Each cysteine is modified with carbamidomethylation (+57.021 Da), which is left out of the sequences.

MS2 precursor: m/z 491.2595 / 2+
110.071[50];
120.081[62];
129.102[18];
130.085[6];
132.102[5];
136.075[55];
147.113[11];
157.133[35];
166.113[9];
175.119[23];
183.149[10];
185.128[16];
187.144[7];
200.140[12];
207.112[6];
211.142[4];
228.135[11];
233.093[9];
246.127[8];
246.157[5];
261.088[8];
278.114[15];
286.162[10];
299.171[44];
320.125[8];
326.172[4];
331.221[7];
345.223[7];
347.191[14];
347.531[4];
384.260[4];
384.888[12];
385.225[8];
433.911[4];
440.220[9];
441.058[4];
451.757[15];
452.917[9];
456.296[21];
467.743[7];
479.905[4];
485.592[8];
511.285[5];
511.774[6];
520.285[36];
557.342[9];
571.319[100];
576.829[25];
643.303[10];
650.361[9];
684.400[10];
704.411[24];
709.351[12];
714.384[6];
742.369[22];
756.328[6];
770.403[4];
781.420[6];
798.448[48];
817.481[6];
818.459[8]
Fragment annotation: 175.119 is y1 +R, 246.157 is y2 +A, 456.296 is y4 +PL, 557.342 is y5 +T, 704.411 is y6 +F, 818.459 is y7 +N, 278.114 is b2 +YN, 261.088 is b2-NH3, 120.081 is imm(F), 136.075 is imm(Y)
Best match: YNFTPLAR 90%
PTMs: none
Calculated mass: 980.5080 Da
Precursor mass error: -3.6 ppm
Intensity explained: 24%
Organism: Cricetulus griseus
Precursor neutral mass: 980.504 Da
Peptide ends: one end was not made by the enzyme
Order taken from the database: P5-L6

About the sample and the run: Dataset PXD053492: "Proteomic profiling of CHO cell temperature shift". Sample origin: Cricetulus griseus. Conditions of this sample: strain: CHO-K1 (monoclonal antibody producing); material: cells; medium: SFM-II; treatment: 37 °C (no shift). Enzyme: trypsin. Which instrument and fragmentation? Orbitrap Eclipse and HCD.